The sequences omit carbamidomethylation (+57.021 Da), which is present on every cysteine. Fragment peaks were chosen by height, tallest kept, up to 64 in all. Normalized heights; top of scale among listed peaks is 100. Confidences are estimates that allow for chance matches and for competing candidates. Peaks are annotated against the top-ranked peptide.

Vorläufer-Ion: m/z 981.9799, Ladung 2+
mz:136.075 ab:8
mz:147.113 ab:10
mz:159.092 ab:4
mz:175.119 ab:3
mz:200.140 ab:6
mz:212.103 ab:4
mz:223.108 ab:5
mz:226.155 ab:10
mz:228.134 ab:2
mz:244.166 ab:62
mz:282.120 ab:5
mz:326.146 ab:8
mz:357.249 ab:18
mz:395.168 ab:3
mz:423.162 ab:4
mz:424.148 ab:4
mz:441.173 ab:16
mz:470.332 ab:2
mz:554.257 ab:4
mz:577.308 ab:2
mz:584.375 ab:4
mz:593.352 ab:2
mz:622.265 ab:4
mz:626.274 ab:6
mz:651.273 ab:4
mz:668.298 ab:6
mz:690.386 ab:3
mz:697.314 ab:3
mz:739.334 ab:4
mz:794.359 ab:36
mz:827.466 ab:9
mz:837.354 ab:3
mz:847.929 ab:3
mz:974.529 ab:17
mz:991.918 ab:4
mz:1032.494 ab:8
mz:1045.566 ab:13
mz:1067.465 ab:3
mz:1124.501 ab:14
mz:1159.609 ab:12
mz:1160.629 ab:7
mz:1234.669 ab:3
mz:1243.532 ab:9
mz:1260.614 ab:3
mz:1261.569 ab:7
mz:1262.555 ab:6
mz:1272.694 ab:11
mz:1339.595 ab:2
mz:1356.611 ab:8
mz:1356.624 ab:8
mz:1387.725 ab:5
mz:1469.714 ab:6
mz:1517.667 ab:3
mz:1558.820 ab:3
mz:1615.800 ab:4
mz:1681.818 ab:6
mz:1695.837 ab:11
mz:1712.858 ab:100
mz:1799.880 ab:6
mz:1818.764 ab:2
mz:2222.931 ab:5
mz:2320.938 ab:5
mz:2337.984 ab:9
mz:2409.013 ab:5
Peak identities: 136.075 -> Imm-Y | 147.113 -> y1 | 200.140 -> internal LN-CO | 212.103 -> internal PGG | 223.108 -> a2 | 226.155 -> y2-H2O | 228.134 -> internal LN | 244.166 -> y2 | 326.146 -> internal PGGN | 357.249 -> y3 | 441.173 -> internal PGGND | 470.332 -> y4 | 554.257 -> internal PGGNDL | 584.375 -> y5 | 827.466 -> y7 | 847.929 -> y16-H2O++ | 974.529 -> y8 | 1045.566 -> y9 | 1159.609 -> y10 | 1272.694 -> y11 | 1387.725 -> y12 | 1615.800 -> y15 | 1695.837 -> y16-NH3 | 1712.858 -> y16 | 1799.880 -> y17
Call: YSPGGNDLNAFNENILPK
Chance of being right: 99%
Formula: C87H131N23O29
Theoretical neutral mass: 1961.9483 Da
Intensity explained: 61%
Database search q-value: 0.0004
Taxon: Nematostella vectensis

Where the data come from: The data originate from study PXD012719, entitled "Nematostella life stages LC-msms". Species sampled: Nematostella vectensis. Protease used: trypsin. The mass spectrometer used for acquisition was Q Exactive. Multiply charged fragments may be listed at their singly charged m/z, since the data were charge-deconvoluted.